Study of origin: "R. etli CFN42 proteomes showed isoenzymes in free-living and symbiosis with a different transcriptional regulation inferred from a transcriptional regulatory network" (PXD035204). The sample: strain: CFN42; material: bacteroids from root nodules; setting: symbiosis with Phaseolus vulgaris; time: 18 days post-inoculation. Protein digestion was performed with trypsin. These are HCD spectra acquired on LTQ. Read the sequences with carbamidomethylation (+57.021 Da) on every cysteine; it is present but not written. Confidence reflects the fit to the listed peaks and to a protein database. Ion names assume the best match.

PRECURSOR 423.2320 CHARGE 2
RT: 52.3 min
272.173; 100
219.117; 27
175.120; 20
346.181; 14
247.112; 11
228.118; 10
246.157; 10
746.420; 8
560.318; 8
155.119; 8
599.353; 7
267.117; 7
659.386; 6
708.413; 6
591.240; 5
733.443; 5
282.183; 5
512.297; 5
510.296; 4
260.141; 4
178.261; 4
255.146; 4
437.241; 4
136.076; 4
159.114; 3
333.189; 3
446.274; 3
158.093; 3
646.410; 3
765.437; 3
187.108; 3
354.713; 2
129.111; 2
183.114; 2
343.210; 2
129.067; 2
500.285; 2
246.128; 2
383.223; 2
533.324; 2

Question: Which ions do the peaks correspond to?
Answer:
y1-NH3 158.093
y1 175.120
b2-CH4SO 183.114
a2 219.117
b2 247.112
y2-NH3 255.146
y2 272.173
b3-CH4SO 282.183
b3 346.181
y4 500.285
b5-CH4SO 510.296
y5 599.353

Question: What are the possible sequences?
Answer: M[+15.9949]VVIDPR
Certainty: 98%

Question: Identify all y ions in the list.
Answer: y1, y2, y4 and y5.

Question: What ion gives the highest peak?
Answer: That's y2 at m/z 272.173, in other words the last 2 residues (PR), charge 1+.

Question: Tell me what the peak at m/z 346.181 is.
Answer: Ion: b3. m/z: 346.181. Corresponds to the first 3 residues (MVV), charge 1+.

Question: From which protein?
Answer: Homospermidine synthase protein (hss, Q2K4C7), residues 43 to 49.